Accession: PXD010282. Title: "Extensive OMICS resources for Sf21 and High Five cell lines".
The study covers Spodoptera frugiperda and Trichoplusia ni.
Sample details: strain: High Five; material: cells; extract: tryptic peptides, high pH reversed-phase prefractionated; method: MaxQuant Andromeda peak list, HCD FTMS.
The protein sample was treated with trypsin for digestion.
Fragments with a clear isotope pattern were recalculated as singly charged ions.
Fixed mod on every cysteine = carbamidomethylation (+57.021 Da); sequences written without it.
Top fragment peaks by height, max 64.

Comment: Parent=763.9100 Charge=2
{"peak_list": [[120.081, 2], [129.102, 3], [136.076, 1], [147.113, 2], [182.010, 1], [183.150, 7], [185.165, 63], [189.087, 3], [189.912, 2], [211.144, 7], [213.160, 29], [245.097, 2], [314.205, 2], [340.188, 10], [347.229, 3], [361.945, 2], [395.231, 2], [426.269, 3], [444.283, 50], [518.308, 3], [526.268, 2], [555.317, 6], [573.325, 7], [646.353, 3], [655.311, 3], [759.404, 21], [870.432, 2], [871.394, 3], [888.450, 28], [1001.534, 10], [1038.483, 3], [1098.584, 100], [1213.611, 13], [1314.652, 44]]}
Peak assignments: 147.11 is y1 +K, 347.23 is y3 +SL, 444.28 is y4 +P, 573.33 is y5 +E, 759.40 is y6 +W, 888.45 is y7 +E, 1001.53 is y8 +L, 1098.58 is y9 +P, 1213.61 is y10 +D, 1314.65 is y11 +T, 213.16 is b2 +VI, 314.21 is b3 +T, 129.10 is y1-H2O, 426.27 is y4-H2O, 555.32 is y5-H2O, 870.43 is y7-H2O, 185.17 is a2, 183.15 is PL-CO internal, 211.14 is PL internal, 340.19 is PLE internal, 526.27 is PLEW internal, 655.31 is PLEWE internal
Plausible peptides:
1. VITDPLEWEPSLK - firm
Mods: none
Elemental formula: C71H111N15O22
Monoisotopic mass: 1525.8028 Da
Mass error: +1.7 ppm
Explained intensity: 94%
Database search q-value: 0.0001
Measured neutral mass: 1525.805 Da
Order not shown by the fragments: V1-I2, S11-L12